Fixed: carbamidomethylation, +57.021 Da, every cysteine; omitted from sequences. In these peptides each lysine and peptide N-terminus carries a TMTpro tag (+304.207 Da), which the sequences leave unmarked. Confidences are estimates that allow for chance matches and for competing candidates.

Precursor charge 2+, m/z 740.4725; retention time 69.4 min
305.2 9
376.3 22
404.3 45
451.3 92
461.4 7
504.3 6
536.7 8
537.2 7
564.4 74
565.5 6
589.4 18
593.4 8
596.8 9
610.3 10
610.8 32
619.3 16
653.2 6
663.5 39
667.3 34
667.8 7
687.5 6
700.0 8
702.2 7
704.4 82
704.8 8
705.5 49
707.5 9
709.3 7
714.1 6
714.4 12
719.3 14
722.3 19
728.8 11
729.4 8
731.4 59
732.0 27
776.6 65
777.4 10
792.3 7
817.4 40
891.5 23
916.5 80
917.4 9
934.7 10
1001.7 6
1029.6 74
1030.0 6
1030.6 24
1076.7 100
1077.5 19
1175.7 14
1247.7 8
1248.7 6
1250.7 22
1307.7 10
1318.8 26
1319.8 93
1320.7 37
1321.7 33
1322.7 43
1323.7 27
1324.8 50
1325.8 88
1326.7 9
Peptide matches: {"VGQDIVIK": "99%"}
Chemical formula: C55[13C]14H120N12[15N]4O18; Bonds covered: 7 of 7; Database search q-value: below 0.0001; Organism: Streptomyces formicae; Residues whose order the peaks leave open: none
Fragment annotation: 1076.7 y7; 451.3 y1; 704.4 b4; 916.5 b6; 1029.6 b7; 564.4 y2; 776.6 y4; 731.4 parent-H2O^2; 404.3 b1; 817.4 b5; 663.5 y3; 891.5 y5; 376.3 a1; 1077.5 y7 iso1; 589.4 b3; 777.4 y4 iso1; 917.4 b6 iso1; 461.4 b2; 565.5 y2 iso1

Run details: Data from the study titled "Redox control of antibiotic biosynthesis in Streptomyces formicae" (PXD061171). Origin (species): Streptomyces formicae. The sample: material: whole-cell biomass; medium: SFM agar; time: 5 days growth. Proteolysis was carried out with trypsin. Fragmentation by CID; spectra measured on Orbitrap Eclipse. Fragment m/z values are accurate only to about 0.5.